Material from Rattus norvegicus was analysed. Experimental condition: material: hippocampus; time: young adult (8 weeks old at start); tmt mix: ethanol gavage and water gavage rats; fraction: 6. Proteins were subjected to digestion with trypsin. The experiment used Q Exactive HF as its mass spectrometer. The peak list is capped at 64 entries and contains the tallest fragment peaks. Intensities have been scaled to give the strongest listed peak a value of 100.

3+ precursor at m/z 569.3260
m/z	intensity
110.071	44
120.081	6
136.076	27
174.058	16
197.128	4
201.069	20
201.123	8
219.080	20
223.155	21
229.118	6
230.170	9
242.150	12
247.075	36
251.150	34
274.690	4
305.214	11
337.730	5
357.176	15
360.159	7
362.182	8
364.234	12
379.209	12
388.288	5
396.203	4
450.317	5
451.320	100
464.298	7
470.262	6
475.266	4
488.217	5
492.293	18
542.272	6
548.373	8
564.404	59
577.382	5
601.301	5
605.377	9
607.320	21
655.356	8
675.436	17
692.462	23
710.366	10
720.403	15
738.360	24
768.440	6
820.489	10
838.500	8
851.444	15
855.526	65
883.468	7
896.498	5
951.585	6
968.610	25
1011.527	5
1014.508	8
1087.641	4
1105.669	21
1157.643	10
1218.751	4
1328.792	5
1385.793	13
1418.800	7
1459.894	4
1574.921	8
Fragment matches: 451.320 y1 +K(+304.21) | 564.404 y2 +L | 692.462 y3 +Q | 855.526 y4 +Y | 968.610 y5 +I | 1105.669 y6 +H | 1218.751 y7 +L | 1459.894 y9 +LQ | 1574.921 y10 +D | 247.075 b2 +MD | 360.159 b3 +L | 488.217 b4 +Q | 601.301 b5 +L | 738.360 b6 +H | 851.444 b7 +I | 1014.508 b8 +Y | 675.436 y3-NH3 | 838.500 y4-NH3 | 951.585 y5-NH3 | 219.080 a2 | 710.366 a6 | 201.123 internal DL-CO | 223.155 internal LH-CO | 229.118 internal DL | 242.150 internal LQ | 251.150 internal LH | 357.176 internal DLQ | 364.234 internal LHI | 379.209 internal QLH | 470.262 internal DLQL | 492.293 internal LQLH | 542.272 internal HIYQ | 110.071 imm(H) | 136.076 imm(Y) | 305.214 intact tag
Best match: MDLQLHIYQLK(+304.21)
Chance of being right: 99%
Modified residues: a TMTpro tag on K11
Precursor error: +0.2 ppm
Intensity explained: 75%
Cleavages seen: 10 of 10
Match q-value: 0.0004
Protein match: Calcium-dependent secretion activator 1 (Cadps, Q62717)
Protein positions: 1213-1223